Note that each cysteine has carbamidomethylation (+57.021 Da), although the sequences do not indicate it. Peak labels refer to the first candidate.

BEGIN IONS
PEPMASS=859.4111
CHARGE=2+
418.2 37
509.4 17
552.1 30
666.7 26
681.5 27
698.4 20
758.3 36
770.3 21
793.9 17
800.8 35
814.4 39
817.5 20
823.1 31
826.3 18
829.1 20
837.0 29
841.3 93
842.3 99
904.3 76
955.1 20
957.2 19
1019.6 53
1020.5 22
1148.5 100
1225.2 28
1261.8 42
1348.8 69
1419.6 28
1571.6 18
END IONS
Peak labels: 418.2 (y4); 552.1 (b6-H2O); 681.5 (b7-H2O); 814.4 (b8); 817.5 (y8); 904.3 (y9); 1019.6 (y10); 1020.5 (y10 isotope); 1148.5 (y11); 1261.8 (y12); 1348.8 (y13); 1419.6 (y14); 1571.6 (b16)
Top hit: SPNASLEDSATNLAEAK
Chance of being right: 99%
Could also be: n/a
Modified residues: none; Molecular formula: C70H116N20O30; Calculated mass: 1716.8166 Da; Error: -5.2 ppm; Share of listed intensity explained: 51%; Bond coverage: 9 of 16; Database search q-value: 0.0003; Residues the ladder does not order: S1-N3, A10-L13, A14-A16

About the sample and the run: Organism: Oryza sativa. Tryptic digests of cultured rice cell proteins, optionally fractionated by SCX or IEF; nanoLC-MS/MS on an LTQ Orbitrap hybrid ion trap-orbitrap. Experimental condition: material: undifferentiated cultured cells; extract: tryptic digest; fraction: IEF fraction 1. Digestion: trypsin. Spectrometer: LTQ Orbitrap. Fragments were measured at unit resolution, so match them within 0.5 m/z.